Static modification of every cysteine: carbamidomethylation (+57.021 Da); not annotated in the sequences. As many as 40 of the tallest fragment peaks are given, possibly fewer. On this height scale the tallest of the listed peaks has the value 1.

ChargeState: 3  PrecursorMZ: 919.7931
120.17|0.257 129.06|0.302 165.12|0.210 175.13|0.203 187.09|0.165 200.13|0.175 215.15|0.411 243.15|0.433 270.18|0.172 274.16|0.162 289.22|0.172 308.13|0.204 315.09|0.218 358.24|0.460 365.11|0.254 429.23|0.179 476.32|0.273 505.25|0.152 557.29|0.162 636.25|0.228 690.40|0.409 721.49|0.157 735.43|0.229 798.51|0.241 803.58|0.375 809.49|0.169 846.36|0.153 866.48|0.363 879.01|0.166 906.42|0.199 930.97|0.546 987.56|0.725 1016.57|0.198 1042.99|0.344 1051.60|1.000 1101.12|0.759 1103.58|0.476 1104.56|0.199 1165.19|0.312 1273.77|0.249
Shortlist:
1. LEDAQVQLENNRLEQELVMMAQR | 99%
Formula: C114H193N35O40S2
Share of listed intensity explained: 52%
Backbone bonds with an ion: 13 of 22
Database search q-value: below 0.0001
Fragment assignments: 175.13 [y1], 215.15 [a2], 243.15 [b2], 358.24 [b3], 429.23 [b4], 505.25 [y4], 557.29 [b5], 636.25 [y5], 735.43 [y6], 809.49 [y13^2+], 866.48 [y14^2+], 930.97 [y15^2+], 987.56 [y16^2+], 1051.60 [y17^2+], 1101.12 [y18^2+], 1165.19 [y19^2+]

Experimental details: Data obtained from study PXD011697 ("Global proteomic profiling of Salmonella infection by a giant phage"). The sample derives from Salmonella phage SPN3US. Conditions of this sample: material: cells; medium: M9CA medium with glucose. Cleavage enzyme: trypsin. Note that the instrument was Orbitrap Fusion Lumos. Fragments were measured at unit resolution, so match them within 0.5 m/z.